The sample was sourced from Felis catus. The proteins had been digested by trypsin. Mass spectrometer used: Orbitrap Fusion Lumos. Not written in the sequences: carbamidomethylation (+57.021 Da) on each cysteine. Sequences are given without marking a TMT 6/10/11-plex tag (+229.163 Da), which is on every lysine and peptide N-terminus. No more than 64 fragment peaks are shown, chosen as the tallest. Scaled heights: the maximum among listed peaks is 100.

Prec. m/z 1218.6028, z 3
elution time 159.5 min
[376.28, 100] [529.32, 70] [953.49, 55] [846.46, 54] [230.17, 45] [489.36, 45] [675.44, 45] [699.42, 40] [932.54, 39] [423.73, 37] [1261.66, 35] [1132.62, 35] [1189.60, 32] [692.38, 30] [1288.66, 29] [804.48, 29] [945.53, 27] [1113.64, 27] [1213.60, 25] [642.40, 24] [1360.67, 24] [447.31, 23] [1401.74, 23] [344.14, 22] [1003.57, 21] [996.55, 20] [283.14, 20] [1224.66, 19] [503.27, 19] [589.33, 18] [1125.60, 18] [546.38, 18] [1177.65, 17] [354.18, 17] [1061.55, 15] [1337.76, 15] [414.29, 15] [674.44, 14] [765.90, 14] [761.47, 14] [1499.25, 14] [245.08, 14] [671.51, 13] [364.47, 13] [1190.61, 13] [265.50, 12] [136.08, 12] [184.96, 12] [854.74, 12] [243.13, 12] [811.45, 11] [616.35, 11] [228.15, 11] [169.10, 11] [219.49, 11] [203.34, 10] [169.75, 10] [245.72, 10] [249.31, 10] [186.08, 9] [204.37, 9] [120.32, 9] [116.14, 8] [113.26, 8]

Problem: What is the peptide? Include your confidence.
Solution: ALDIGM[Oxidation]VDEVLQSSGETECLEEAQEWLK [near certain, 99%]

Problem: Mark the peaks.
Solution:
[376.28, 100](y1) [529.32, 70](b3) [953.49, 55](?) [846.46, 54](b6) [230.17, 45](cleaved tag) [489.36, 45](y2) [675.44, 45](y3) [699.42, 40](b5) [932.54, 39](y5) [423.73, 37](?) [1261.66, 35](y8) [1132.62, 35](y7) [1189.60, 32](b9) [692.38, 30](?) [1288.66, 29](b10) [804.48, 29](y4) [945.53, 27](b7) [1113.64, 27](?) [1213.60, 25](?) [642.40, 24](b4) [1360.67, 24](?) [447.31, 23](?) [1401.74, 23](b11) [344.14, 22](internal VDE) [1003.57, 21](y6) [996.55, 20](b8-CH4SO) [283.14, 20](?) [1224.66, 19](?) [503.27, 19](?) [589.33, 18](?) [1125.60, 18](b9-CH4SO) [546.38, 18](?) [1177.65, 17](?) [354.18, 17](?) [1061.55, 15](?) [1337.76, 15](b11-CH4SO) [414.29, 15](b2) [674.44, 14](?) [765.90, 14](?) [761.47, 14](?) [1499.25, 14](?) [245.08, 14](internal DE) [671.51, 13](?) [364.47, 13](?) [1190.61, 13](?) [265.50, 12](?) [136.08, 12](?) [184.96, 12](?) [854.74, 12](?) [243.13, 12](internal LE) [811.45, 11](?) [616.35, 11](?) [228.15, 11](?) [169.10, 11](?) [219.49, 11](?) [203.34, 10](?) [169.75, 10](?) [245.72, 10](?) [249.31, 10](?) [186.08, 9](?) [204.37, 9](?) [120.32, 9](?) [116.14, 8](?) [113.26, 8](?)

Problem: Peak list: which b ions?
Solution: b2, b3, b4, b5, b6, b7, b9, b10 and b11.

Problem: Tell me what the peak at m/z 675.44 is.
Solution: What appears at m/z 675.44 is y3, namely the last 3 residues (WLK), charge 1+.

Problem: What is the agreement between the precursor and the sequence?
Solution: Calculated m/z 1218.6037 implies an error of -0.8 ppm.

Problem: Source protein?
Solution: Ethylmalonyl-CoA decarboxylase (ECHDC1, A0ABI7XGP5), residues 223 to 250.